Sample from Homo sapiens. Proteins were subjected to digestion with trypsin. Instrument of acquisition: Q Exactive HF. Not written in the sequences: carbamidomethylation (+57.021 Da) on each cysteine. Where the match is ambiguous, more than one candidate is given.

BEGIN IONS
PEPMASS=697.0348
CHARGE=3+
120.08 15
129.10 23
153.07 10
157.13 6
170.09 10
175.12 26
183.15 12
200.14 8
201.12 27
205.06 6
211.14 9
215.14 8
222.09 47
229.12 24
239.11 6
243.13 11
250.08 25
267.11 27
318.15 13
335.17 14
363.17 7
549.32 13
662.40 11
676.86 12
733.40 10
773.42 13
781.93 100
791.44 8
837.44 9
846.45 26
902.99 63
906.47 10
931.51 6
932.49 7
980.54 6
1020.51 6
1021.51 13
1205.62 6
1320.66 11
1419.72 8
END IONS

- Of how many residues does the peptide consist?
  Length: 18 residues.

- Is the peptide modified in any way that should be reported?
  Yes. To be listed: deamidation on N11.

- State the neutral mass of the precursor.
  First m/z − 1.00728, then × 3: 2088.083 Da.

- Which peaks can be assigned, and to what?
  [(175.12, "y1+ +R"), (549.32, "y4+ +NFL"), (662.40, "y5+ +I"), (791.44, "y6+ +E"), (906.47, "y7+ +D"), (1021.51, "y8+ +N(+0.98)"), (1205.62, "y10+ +AL"), (1320.66, "y11+ +D"), (1419.72, "y12+ +V"), (229.12, "b2+ +VE"), (201.12, "a2+"), (120.08, "Imm-F")]

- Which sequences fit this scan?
  VELEAKVDALN(+0.98)DEINFLR
Est. probability: 95%